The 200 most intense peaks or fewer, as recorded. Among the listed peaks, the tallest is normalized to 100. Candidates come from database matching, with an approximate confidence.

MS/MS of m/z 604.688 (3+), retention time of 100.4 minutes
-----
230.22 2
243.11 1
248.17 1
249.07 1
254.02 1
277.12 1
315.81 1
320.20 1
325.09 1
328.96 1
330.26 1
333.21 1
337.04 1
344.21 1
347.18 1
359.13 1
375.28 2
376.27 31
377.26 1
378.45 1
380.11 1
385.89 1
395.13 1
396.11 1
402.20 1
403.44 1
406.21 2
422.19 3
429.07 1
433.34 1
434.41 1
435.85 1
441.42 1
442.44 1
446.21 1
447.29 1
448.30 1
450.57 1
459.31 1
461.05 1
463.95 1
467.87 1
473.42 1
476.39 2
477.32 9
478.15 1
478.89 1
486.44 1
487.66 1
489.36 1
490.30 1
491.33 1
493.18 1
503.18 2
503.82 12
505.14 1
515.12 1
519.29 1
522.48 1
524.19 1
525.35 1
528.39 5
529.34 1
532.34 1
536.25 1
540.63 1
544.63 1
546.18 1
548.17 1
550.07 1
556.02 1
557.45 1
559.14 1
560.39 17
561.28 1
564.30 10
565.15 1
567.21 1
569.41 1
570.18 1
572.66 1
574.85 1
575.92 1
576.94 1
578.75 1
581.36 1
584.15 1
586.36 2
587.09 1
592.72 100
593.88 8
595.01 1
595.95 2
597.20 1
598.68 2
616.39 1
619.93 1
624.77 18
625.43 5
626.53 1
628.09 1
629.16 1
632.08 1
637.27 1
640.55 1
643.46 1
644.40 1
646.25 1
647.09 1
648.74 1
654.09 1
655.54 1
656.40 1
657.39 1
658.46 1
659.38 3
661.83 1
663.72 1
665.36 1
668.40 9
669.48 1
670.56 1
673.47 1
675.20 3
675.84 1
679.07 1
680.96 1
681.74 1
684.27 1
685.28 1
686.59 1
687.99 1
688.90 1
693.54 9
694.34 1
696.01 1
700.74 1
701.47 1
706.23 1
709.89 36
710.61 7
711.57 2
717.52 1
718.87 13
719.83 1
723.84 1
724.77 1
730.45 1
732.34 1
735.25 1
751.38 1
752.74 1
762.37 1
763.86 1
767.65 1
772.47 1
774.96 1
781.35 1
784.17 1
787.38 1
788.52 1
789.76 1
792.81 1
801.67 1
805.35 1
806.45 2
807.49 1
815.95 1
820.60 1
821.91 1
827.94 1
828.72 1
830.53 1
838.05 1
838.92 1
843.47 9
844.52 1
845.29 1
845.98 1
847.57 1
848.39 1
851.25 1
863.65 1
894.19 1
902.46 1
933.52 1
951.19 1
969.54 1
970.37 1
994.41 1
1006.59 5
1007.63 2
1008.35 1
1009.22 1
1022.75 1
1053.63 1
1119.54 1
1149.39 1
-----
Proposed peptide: (+229.16)-ATSIAGLYLESTK(+229.16) [99%]
PTMs: a TMT 6/10/11-plex tag on the N-terminus and a TMT 6/10/11-plex tag on K13; Molecular formula: C76[13C]8H140N16[15N]2O25; Calculated mass: 1811.0446 Da; Explained intensity: 48%; Cleavages seen: 6 of 12; Protein's organism: Homo sapiens; Measured neutral mass: 1811.042 Da; Order taken from the database: A1-L7
Identified fragments: 376.27 y1; 477.32 y2; 564.30 y3; 693.54 y4; 843.47 b7; 422.19 b7++; 1006.59 b8; 503.82 b8++; 560.39 b9++; 624.77 b10++; 668.40 b11++; 718.87 b12++; 476.39 y6-H2O++; 659.38 b11-H2O++; 709.89 b12-H2O++; 598.68 parent-H2O+++; 377.26 y1 M+1; 478.15 y2 M+1; 565.15 y3 M+1; 694.34 y4 M+1; 844.52 b7 M+1; 1007.63 b8 M+1

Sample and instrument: The sample originates from Homo sapiens. The sample: fraction: 18. Protease for the digest: trypsin. These are CID spectra acquired on Orbitrap Fusion Lumos. Fragments were measured at unit resolution, so match them within 0.5 m/z.